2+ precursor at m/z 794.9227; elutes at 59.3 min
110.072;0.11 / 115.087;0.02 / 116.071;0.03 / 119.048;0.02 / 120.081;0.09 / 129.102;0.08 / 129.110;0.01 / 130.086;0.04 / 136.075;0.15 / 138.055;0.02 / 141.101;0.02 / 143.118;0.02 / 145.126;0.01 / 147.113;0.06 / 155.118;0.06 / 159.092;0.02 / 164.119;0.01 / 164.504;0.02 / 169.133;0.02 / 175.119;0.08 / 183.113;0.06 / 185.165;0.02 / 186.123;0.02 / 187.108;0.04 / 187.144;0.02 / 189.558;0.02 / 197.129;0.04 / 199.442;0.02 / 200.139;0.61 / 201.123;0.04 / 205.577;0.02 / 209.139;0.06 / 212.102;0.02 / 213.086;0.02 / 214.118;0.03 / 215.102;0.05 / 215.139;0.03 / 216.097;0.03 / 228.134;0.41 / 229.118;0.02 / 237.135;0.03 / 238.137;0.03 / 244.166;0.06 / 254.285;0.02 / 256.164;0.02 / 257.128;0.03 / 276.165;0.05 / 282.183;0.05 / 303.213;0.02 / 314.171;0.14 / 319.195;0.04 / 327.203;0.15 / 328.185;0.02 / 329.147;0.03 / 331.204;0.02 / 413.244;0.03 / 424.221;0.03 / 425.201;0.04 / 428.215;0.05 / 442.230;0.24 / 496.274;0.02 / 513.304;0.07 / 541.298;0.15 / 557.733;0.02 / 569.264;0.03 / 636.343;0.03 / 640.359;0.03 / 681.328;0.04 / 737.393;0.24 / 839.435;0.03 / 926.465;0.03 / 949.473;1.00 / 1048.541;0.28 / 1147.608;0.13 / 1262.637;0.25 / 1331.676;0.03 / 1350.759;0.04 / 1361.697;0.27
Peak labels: 175.119 y1 | 636.343 y6 | 737.393 y7 | 949.473 y9 | 1048.541 y10 | 1147.608 y11 | 1262.637 y12 | 1361.697 y13 | 228.134 b2 | 327.203 b3 | 442.230 b4 | 541.298 b5 | 640.359 b6 | 424.221 b4-H2O | 425.201 b4-NH3 | 200.139 a2 | 513.304 a5 | 169.133 VP-CO internal | 187.108 VD-CO internal | 197.129 VP internal | 213.086 PD internal | 215.102 VD internal | 314.171 VDV internal | 328.185 IVD internal | 120.081 immonium F
Possible sequences:
1. NIVDVVPDTGLGSFR | near certain
Formula: C70H113N19O23
Theoretical neutral mass: 1587.8257 Da
Mass error: +3.3 ppm
Bond coverage: 8 of 14
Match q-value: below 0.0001
Organism: Diaphorina citri

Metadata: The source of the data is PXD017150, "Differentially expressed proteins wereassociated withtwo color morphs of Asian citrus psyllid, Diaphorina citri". Taxon: Diaphorina citri. Digestion enzyme: trypsin. Analysis was carried out on Q Exactive.